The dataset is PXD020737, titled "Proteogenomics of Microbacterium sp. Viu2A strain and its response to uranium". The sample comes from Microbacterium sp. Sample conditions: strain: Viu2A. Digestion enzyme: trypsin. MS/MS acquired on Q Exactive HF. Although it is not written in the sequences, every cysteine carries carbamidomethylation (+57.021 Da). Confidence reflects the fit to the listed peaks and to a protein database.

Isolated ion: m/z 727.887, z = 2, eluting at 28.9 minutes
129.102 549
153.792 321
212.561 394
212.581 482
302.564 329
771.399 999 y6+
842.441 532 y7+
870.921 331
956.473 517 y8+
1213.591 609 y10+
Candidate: KLEQNAPQELER
Confidence: fairly confident
Runners-up: none
Modified residues: none | Elemental formula: C61H103N19O22 | Calculated mass: 1453.7525 Da | Matched intensity: 52% | Bonds covered: 4 of 11 | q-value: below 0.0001